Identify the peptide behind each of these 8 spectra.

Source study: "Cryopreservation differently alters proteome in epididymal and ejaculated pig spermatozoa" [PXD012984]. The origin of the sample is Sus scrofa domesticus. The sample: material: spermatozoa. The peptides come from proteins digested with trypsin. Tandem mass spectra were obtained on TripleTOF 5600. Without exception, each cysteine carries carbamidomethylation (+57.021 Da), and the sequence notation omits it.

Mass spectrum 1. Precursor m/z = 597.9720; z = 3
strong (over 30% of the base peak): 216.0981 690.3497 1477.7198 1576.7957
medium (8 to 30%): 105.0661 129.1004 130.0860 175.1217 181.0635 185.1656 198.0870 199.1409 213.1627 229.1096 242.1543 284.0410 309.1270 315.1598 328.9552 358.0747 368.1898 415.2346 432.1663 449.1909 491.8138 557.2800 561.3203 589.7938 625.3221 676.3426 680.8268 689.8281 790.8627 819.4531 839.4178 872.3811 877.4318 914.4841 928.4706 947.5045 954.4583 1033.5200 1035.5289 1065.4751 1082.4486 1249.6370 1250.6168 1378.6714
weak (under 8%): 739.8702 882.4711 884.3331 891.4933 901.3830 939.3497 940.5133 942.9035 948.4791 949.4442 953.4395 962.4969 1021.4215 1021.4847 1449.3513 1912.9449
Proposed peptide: SQVVESQSEKELLCR
Confidence in the match: 0.90
Error: +6.1 ppm
Measured neutral mass: 1790.894 Da
Residues the ladder does not order: S1-Q2, S6-S8, E9-K10, L12-C14
Peak assignments: y1 (175.1217); b2-H2O (198.0870); b2 (216.0981); y4 (561.3203); y10²⁺ (625.3221); y11-H2O²⁺ (680.8268); y11²⁺ (689.8281); y5 (690.3497); y7 (947.5045); y10 (1249.6370); y11 (1378.6714); y12 (1477.7198); y13 (1576.7957)

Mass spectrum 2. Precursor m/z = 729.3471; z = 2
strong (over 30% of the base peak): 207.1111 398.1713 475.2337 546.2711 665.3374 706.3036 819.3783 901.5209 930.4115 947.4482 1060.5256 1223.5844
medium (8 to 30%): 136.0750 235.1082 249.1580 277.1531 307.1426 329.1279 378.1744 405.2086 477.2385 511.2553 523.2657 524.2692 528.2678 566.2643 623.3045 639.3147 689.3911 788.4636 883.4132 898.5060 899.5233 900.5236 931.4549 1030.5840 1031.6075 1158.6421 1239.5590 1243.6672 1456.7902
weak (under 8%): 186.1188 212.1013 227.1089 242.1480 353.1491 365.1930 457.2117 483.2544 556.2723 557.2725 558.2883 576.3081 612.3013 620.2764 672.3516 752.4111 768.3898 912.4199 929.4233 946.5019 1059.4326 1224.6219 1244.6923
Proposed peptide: AYYLQLCAPACK
Confidence in the match: 0.99
Error: -3.2 ppm
Measured neutral mass: 1456.680 Da
Residues the ladder does not order: A1-Y2, C11-K12
Peak assignments: imm. Y (136.0750); a2 (207.1111); b2 (235.1082); LQ internal (242.1480); YL-CO internal (249.1580); YL internal (277.1531); y2 (307.1426); CAP internal (329.1279); y3 (378.1744); b3 (398.1713); y4 (475.2337); b4 (511.2553); y5 (546.2711); y10²⁺ (612.3013); b5 (639.3147); y6 (706.3036); b6 (752.4111); y7 (819.3783); b7 (912.4199); y8-NH3 (930.4115); y8 (947.4482); y9 (1060.5256); y10 (1223.5844)

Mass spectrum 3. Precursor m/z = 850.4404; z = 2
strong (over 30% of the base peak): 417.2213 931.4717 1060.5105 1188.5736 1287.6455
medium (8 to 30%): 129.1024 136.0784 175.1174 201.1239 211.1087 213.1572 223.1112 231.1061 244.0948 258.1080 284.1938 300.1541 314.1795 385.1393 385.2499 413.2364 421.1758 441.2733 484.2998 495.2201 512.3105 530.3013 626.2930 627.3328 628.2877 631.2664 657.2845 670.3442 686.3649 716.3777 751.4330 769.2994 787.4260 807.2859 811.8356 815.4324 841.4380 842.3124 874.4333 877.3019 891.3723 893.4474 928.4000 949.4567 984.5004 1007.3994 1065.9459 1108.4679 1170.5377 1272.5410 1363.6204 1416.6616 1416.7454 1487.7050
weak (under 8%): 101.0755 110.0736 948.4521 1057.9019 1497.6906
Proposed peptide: VLAEVQEGSAWINQR
Confidence in the match: 0.99
Error: -1.6 ppm
Measured neutral mass: 1698.866 Da
Residues the ladder does not order: V1-L2, N13-Q14
Peak assignments: y1 (175.1174); b2 (213.1572); QE internal (258.1080); b3 (284.1938); AEV internal (300.1541); b4 (413.2364); y3 (417.2213); b5 (512.3105); y4 (530.3013); y5 (716.3777); y6 (787.4260); precursor-H2O²⁺ (841.4380); y7 (874.4333); y8 (931.4717); b10 (984.5004); y9 (1060.5105); y10-H2O (1170.5377); y10 (1188.5736); y11 (1287.6455); y12 (1416.6616); y13 (1487.7050)

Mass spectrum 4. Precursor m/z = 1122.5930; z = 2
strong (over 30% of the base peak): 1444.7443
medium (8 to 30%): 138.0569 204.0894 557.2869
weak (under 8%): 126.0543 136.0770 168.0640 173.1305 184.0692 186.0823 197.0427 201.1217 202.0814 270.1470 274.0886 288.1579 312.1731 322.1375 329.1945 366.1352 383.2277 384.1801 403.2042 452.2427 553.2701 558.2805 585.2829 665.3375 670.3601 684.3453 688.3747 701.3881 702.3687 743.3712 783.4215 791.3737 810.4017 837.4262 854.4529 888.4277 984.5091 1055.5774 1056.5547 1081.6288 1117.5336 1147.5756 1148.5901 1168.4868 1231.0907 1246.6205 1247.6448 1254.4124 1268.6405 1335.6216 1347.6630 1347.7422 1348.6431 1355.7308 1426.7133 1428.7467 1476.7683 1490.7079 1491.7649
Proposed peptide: SLSLSNVVPTVYWQLPMPGR
Confidence in the match: 0.99
Error: -2.6 ppm
Measured neutral mass: 2243.171 Da
Residues the ladder does not order: S1-L2, L4-V7, W13-Q14, P16-M17, P18-R20
Peak assignments: imm. Y (136.0770); a2 (173.1305); b2 (201.1217); SN internal (202.0814); b3-H2O (270.1470); b3 (288.1579); y3 (329.1945); b4-H2O (383.2277); y5 (557.2869); b6-NH3 (585.2829); y11-H2O²⁺ (665.3375); y6 (670.3601); b7-NH3 (684.3453); b7 (701.3881); b8-NH3 (783.4215); y8 (984.5091); y9 (1147.5756); y10 (1246.6205); y11 (1347.6630); y12-H2O (1426.7133); b13-H2O (1428.7467); y12 (1444.7443)

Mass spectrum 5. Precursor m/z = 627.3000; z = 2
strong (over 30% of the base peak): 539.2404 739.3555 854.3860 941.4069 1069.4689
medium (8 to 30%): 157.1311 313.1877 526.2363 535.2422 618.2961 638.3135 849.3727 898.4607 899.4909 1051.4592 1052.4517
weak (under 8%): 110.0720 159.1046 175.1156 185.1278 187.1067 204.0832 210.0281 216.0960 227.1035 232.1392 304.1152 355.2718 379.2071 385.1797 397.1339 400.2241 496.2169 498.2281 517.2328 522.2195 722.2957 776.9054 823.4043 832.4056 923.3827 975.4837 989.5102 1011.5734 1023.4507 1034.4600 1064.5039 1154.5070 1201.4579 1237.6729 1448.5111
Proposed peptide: AIQSDTVCFGR
Confidence in the match: 0.99
Error: -1.3 ppm
Measured neutral mass: 1252.585 Da
Residues the ladder does not order: A1-I2
Peak assignments: a2 (157.1311); y1 (175.1156); b2 (185.1278); QS internal (216.0960); y2 (232.1392); SDT internal (304.1152); b3 (313.1877); y3 (379.2071); b4 (400.2241); b5-NH3 (498.2281); y4-NH3 (522.2195); y9-H2O²⁺ (526.2363); y9²⁺ (535.2422); y4 (539.2404); precursor-H2O²⁺ (618.2961); y5 (638.3135); y6 (739.3555); y7 (854.3860); y8 (941.4069); y9-H2O (1051.4592); y9-NH3 (1052.4517); y9 (1069.4689)

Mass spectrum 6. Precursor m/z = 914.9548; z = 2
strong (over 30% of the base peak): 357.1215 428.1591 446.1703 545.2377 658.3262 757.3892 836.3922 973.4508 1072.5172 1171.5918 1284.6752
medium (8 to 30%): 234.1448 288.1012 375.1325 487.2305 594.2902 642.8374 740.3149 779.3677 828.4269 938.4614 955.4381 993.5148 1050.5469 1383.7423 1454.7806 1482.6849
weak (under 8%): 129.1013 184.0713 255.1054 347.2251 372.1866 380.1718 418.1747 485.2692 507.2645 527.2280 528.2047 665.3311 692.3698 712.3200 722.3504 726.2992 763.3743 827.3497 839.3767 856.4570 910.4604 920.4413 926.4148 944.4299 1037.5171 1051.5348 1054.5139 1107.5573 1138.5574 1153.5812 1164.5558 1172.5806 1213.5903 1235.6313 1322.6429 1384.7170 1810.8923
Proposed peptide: [Acetyl]-MNSAVIVVHGGGASCISK
Confidence in the match: 0.99
Error: -1.1 ppm
Measured neutral mass: 1827.895 Da
Residues the ladder does not order: S17-K18
Peak assignments: y1-H2O (129.1013); y2 (234.1448); b2 (288.1012); y3 (347.2251); b3-H2O (357.1215); NSAV internal (372.1866); b3 (375.1325); a4 (418.1747); b4-H2O (428.1591); b4 (446.1703); y10²⁺ (487.2305); y4 (507.2645); b5-H2O (527.2280); b5-NH3 (528.2047); b5 (545.2377); y5 (594.2902); y13²⁺ (642.8374); b6 (658.3262); y6 (665.3311); y14²⁺ (692.3698); y7 (722.3504); b7 (757.3892); y8 (779.3677); y17²⁺ (828.4269); y9 (836.3922); b8 (856.4570); y10-H2O (955.4381); y10 (973.4508); b9 (993.5148); b10 (1050.5469); y11-H2O (1054.5139); y11 (1072.5172); b11 (1107.5573); y12-H2O (1153.5812); y12 (1171.5918); b13 (1235.6313); y13 (1284.6752); b14 (1322.6429); y14 (1383.7423); y15 (1454.7806); b15 (1482.6849)

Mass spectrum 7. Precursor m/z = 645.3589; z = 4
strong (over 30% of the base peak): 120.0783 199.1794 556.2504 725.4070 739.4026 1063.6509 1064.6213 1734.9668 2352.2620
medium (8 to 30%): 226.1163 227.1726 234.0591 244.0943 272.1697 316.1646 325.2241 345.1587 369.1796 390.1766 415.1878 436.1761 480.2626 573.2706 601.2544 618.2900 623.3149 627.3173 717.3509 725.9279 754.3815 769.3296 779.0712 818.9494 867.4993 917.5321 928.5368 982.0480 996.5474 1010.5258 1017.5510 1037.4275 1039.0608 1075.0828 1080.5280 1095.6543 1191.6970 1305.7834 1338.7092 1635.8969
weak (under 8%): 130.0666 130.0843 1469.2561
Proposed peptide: LIFGANEVVWGSNKPVKPPLQER
Confidence in the match: 0.99
Error: -0.1 ppm
Measured neutral mass: 2577.406 Da
Residues the ladder does not order: F3-A5, G11-S12, K14-V16, L20-R23
Peak assignments: imm. F (120.0783); a2 (199.1794); b2 (227.1726); NE internal (244.0943); KPV internal (325.2241); FGAN internal (390.1766); y3-NH3 (415.1878); y13²⁺ (725.4070); y6 (739.4026); y7 (867.4993); y16²⁺ (917.5321); y17²⁺ (982.0480); b19²⁺ (1017.5510); y18²⁺ (1039.0608); y10 (1191.6970); y11 (1305.7834); y14 (1635.8969); y15 (1734.9668); y21 (2352.2620)

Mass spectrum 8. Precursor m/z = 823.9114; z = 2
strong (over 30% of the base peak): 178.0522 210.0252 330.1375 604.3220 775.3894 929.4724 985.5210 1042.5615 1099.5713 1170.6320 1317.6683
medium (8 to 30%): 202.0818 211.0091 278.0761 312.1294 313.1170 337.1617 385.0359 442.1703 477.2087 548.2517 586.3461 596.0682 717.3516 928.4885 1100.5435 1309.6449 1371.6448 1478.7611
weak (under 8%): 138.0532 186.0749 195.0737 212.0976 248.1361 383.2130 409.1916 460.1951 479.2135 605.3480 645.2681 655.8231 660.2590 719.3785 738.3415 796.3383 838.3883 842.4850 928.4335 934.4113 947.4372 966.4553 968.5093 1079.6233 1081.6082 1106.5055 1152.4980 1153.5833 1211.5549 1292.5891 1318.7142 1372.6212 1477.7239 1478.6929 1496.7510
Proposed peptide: NSQFAGGPLGNPSTTAK
Confidence in the match: 0.99
Error: +1.4 ppm
Measured neutral mass: 1645.808 Da
Residues the ladder does not order: N1-S2, P8-L9, G10-N11, P12-K17
Peak assignments: b2 (202.0818); b3-H2O (312.1294); b3-NH3 (313.1170); b3 (330.1375); b4 (477.2087); b5 (548.2517); y6 (604.3220); b7-NH3 (645.2681); y8 (775.3894); y10-NH3 (968.5093); y10 (985.5210); y11 (1042.5615); y12 (1099.5713); y13-NH3 (1153.5833); y13 (1170.6320); y14 (1317.6683)